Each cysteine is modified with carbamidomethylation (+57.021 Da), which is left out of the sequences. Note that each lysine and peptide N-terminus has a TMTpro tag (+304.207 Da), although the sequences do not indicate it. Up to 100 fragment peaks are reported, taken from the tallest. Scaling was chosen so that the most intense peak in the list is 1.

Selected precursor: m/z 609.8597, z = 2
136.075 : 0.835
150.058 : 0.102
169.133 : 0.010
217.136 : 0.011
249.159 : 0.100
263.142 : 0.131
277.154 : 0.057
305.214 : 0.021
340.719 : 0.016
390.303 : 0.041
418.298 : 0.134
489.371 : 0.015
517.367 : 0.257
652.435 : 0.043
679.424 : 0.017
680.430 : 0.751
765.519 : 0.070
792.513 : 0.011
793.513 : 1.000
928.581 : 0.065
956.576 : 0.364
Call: LVYLYLM (99%)
PTMs: only the fixed ones | Calculated mass: 1217.7055 Da | Error: -0.5 ppm | Measured neutral mass: 1217.705 Da | Specificity: one end was not made by the enzyme | Order not shown by the fragments: none
Assignments:
  150.06 y1
  263.14 y2
  418.30 b1
  517.37 b2
  680.43 b3
  793.51 b4
  956.58 b5
  390.30 a1
  489.37 a2
  652.44 a3
  765.52 a4
  928.58 a5
  249.16 internal YL-CO
  277.15 internal YL
  136.08 immonium Y
  305.21 intact tag

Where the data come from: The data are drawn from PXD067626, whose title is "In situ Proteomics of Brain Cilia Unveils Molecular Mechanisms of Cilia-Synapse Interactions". In terms of species, the sample is from Mus musculus. Experimental condition: extract: streptavidin-enriched biotinylated proteins; fraction: fraction 11. Proteins were digested with trypsin. Acquired with HCD fragmentation.